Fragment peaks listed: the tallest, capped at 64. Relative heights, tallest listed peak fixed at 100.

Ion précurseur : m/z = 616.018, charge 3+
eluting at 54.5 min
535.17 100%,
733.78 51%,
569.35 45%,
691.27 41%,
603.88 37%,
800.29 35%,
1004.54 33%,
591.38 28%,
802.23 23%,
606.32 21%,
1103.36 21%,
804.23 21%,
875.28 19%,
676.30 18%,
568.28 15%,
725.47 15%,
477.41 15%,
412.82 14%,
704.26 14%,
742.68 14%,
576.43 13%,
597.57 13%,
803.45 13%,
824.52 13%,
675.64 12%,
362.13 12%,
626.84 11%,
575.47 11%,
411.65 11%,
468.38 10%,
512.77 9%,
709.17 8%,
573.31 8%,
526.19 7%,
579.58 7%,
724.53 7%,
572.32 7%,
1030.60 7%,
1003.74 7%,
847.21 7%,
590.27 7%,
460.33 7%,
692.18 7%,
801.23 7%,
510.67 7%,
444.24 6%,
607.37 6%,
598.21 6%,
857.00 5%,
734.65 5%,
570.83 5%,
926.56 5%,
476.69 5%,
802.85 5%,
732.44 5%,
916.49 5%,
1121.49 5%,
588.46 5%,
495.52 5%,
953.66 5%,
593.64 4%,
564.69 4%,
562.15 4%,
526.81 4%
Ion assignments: 733.78 [y13(2+) or b13(2+)] | 569.35 [y10(2+)] | 691.27 [b6-H2O] | 591.38 [y5] | 804.23 [b7-H2O] | 676.30 [y12(2+)] | 725.47 [y6] | 477.41 [y8(2+)] | 824.52 [y7] | 362.13 [b3-H2O] | 626.84 [y11(2+)] | 411.65 [b7(2+)] | 468.38 [y8-H2O(2+)] | 512.77 [y9(2+)] | 709.17 [b6] | 692.18 [b6-H2O isotope] | 1121.49 [b10] | 953.66 [y8]
Peptide matches:
#1 ELHDVDLAEVK[Label:13C(6)]PLVEK[Label:13C(6)] (99%)
Calculated mass: 1845.0286 Da; Matched intensity: 36%; Cleavages seen: 8 of 15; Source protein: Protein NDRG1 (Ndrg1, Q62433); Protein's organism: Mus musculus; Order taken from the database: E1-D4, P12-K16

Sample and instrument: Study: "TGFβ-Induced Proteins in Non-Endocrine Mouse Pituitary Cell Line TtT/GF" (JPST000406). The sample was sourced from Mus musculus. Protein cleavage by trypsin. Mass spectrometer: LTQ Orbitrap. Fragment masses are of low resolution, good to about 0.5 m/z.